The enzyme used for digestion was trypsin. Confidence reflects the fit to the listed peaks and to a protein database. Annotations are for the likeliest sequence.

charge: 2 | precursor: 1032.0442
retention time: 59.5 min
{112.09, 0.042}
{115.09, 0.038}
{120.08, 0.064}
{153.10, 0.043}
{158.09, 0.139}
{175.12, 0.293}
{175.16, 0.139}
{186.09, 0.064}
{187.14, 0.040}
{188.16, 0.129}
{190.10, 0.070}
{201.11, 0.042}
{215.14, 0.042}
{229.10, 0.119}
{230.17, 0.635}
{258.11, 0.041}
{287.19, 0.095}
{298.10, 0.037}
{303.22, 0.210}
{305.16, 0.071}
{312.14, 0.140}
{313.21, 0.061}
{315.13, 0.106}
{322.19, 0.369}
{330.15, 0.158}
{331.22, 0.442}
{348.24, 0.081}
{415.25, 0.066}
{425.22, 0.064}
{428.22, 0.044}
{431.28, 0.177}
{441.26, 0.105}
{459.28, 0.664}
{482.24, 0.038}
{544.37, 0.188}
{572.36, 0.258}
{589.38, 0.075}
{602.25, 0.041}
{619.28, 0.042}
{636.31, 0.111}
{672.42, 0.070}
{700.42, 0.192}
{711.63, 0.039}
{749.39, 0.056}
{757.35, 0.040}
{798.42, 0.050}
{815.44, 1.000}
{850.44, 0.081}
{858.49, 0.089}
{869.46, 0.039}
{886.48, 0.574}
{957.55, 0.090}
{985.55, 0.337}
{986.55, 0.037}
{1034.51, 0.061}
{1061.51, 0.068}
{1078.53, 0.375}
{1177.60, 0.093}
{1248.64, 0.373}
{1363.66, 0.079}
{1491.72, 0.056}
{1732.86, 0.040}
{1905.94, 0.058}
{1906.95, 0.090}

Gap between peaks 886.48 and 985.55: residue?
The step is 99.07; valine (V) has residue mass 99.07 and matches it.

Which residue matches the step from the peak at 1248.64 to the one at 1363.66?
Here the gap is 115.02, a match for aspartate (D) with its residue mass of 115.03.

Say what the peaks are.
| m/z | ion |
|---|---|
| 175.12 | y1+ |
| 322.19 | y2+ |
| 636.31 | y5+ |
| 749.39 | y6+ |
| 850.44 | y7+ |
| 1078.53 | y9+ |
| 1177.60 | y10+ |
| 1248.64 | y11+ |
| 1363.66 | y12+ |
| 1491.72 | y13+ |
| 1732.86 | y15+ |
| 331.22 | b1+ |
| 459.28 | b2+ |
| 572.36 | b3+ |
| 700.42 | b4+ |
| 815.44 | b5+ |
| 886.48 | b6+ |
| 985.55 | b7+ |
| 158.09 | y1-NH3+ |
| 305.16 | y2-NH3+ |
| 619.28 | y5-NH3+ |
| 482.24 | y8-H2O++ |
| 1061.51 | y9-NH3+ |
| 441.26 | b2-H2O+ |
| 798.42 | b5-NH3+ |
| 303.22 | a1+ |
| 431.28 | a2+ |
| 544.37 | a3+ |
| 672.42 | a4+ |
| 858.49 | a6+ |
| 957.55 | a7+ |
| 186.09 | int GQ |
| 187.14 | int TL-CO |
| 201.11 | int PM-CO |
| 215.14 | int TL |
| 229.10 | int PM |
| 258.11 | int QE |
| 312.14 | int PMT-H2O |
| 315.13 | int QDA |
| 330.15 | int PMT |
| 428.22 | int LQDA |
| 112.09 | immonium R-NH3 |
| 120.08 | immonium F |
| 230.17 | whole tag |

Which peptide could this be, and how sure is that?
(+229.16)-TQLQDAVPMTLGQEFR - 99%

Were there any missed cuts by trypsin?
None were missed.